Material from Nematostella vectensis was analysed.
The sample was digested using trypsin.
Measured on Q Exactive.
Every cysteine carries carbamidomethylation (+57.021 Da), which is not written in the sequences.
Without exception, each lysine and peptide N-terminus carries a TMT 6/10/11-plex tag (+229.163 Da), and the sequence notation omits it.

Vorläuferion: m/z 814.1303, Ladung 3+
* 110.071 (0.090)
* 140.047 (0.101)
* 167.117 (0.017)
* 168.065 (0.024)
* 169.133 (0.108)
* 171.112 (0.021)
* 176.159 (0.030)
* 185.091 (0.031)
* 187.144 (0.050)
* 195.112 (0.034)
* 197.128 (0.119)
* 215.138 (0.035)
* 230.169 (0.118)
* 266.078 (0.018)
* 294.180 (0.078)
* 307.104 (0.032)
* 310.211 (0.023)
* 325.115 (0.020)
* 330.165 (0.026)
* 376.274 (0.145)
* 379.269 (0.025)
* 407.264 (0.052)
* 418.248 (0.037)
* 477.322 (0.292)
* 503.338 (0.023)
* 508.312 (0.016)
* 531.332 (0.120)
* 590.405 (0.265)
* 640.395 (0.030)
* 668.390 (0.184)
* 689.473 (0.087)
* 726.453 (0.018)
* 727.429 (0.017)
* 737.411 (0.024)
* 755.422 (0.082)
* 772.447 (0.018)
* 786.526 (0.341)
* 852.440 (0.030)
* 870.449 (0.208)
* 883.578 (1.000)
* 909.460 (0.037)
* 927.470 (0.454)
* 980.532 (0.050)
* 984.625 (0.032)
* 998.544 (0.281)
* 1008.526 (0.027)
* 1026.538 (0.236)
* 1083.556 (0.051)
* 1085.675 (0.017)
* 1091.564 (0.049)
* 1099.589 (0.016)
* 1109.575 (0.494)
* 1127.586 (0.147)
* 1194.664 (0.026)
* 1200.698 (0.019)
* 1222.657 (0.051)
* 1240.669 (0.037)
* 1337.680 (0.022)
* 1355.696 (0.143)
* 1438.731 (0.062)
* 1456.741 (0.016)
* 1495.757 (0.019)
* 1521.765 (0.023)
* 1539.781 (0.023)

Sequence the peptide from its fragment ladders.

Neutral precursor mass: 2439.369 Da, from m/z 814.1303 at charge 3+.

y ladder as read from the C-terminus, with water plus a proton (19.018) as the base:
y1 376.274: +357.256 = K(+229.16)
y2 477.322: +101.048 = T
y3 590.405: +113.083 = L/I
y4 689.473: +99.068 = V
y5 786.526: +97.053 = P
y6 883.578: +97.052 = P
y7 984.625: +101.047 = T
y8 1085.675: +101.050 = T
y9 1200.698: +115.023 = D
Spacing between the final y ion and MH+: 1239.68 = a gap (residues unknown)

In the b series, reading runs from the N-terminus and begins at a proton (1.007):
b2 418.248: +417.241 = possibly G + M, or S + T, after taking off the terminal +229.16 (order not shown)
b3 531.332: +113.084 = L/I
b4 668.390: +137.058 = H
b5 755.422: +87.032 = S
b6 870.449: +115.027 = D
b7 927.470: +57.021 = G
b8 1026.538: +99.068 = V
b9 1127.586: +101.048 = T
b10 1240.669: +113.083 = L/I
b11 1355.696: +115.027 = D
b12 1456.741: +101.045 = T

Reading, N- to C-terminus: <417.241>LHSDGVTLDTTPPVLTK (unresolved stretches are given as masses). Any L could be I.

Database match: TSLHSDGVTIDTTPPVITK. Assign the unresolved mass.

(tmt)-TS weighs 417.243, for the gap of 417.241.
Peptide mass: 2439.363 Da (calculated).

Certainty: secure, 99%
Peaks accounted for: y1 at 376.274; y2 at 477.322; y3 at 590.405; y4 at 689.473; y5 at 786.526; y6 at 883.578; y7 at 984.625; y8 at 1085.675; y9 at 1200.698; b2 at 418.248; b3 at 531.332; b4 at 668.390; b5 at 755.422; b6 at 870.449; b7 at 927.470; b8 at 1026.538; b9 at 1127.586; b10 at 1240.669; b11 at 1355.696; b12 at 1456.741; b5-H2O at 737.411; b6-H2O at 852.440; b7-H2O at 909.460; b8-H2O at 1008.526; b9-H2O at 1109.575; b10-H2O at 1222.657; b11-H2O at 1337.680; b12-H2O at 1438.731; b13-H2O at 1539.781; a3 at 503.338; a4 at 640.395; a5 at 727.429; a8 at 998.544; a9 at 1099.589; internal PP-CO at 167.117; internal PV-CO at 169.133; internal TI-CO at 187.144; internal PP at 195.112; internal PV at 197.128; internal TI at 215.138; internal PPV at 294.180; internal PVI at 310.211; internal TID at 330.165; internal PPVI at 407.264; internal PPVIT at 508.312; imm(H) at 110.071; cleaved tag at 230.169